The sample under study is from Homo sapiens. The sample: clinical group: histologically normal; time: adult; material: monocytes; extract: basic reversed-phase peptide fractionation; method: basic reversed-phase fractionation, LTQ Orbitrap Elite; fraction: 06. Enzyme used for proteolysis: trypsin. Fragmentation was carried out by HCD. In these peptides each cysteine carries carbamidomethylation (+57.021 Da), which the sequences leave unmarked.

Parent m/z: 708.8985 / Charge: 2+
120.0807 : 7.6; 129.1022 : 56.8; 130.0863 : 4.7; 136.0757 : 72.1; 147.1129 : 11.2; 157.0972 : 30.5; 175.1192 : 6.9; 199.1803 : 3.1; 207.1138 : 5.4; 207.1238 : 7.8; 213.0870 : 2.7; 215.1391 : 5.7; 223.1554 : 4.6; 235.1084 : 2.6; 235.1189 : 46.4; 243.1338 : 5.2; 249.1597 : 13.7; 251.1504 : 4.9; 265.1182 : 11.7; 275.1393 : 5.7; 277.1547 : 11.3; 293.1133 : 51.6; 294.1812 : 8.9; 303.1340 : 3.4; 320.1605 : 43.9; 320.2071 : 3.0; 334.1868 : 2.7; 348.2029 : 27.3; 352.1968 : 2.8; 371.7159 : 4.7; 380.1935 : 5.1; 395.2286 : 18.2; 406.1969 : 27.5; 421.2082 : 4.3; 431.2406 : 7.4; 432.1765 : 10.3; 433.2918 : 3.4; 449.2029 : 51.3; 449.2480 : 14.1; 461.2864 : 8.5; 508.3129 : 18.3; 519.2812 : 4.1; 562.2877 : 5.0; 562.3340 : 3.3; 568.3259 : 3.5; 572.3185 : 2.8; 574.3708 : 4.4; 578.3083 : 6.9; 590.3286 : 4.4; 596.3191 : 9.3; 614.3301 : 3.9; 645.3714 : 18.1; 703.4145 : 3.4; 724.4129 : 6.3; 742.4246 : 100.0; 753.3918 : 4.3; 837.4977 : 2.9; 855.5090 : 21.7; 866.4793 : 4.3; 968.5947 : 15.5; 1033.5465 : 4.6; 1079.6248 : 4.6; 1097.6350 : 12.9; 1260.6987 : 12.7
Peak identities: 147.1129 y1 +K, 294.1812 y2 +F, 395.2286 y3 +T, 508.3129 y4 +I, 645.3714 y5 +H, 742.4246 y6 +P, 371.7159 y6++, 855.5090 y7 +L, 968.5947 y8 +L, 1097.6350 y9 +E, 1260.6987 y10 +Y, 157.0972 b1 +(+43.01)-I, 320.1605 b2 +Y, 449.2029 b3 +E, 562.2877 b4 +L, 130.0863 y1-NH3, 277.1547 y2-NH3, 724.4129 y6-H2O, 837.4977 y7-H2O, 1079.6248 y9-H2O, 129.1022 a1, 421.2082 a3, 207.1238 int PH-CO, 215.1391 int IT, 223.1554 int HI-CO, 235.1189 int PH, 243.1338 int EL, 251.1504 int HI, 265.1182 int YE-CO, 293.1133 int YE, 334.1868 int HIT-H2O, 348.2029 int LPH, 352.1968 int HIT, 406.1969 int YEL, 449.2480 int PHIT, 461.2864 int LLPH, 519.2812 int YELL, 596.3191 int PHITF, 120.0807 immonium F, 136.0757 immonium Y
Sequence: (+43.01)-IYELLPHITFK, 99%
Modified residues: carbamylation on the N-terminus; Chemical formula: C69H105N15O17; Monoisotopic mass: 1415.7813 Da; Mass error: +0.8 ppm; Taxon: Homo sapiens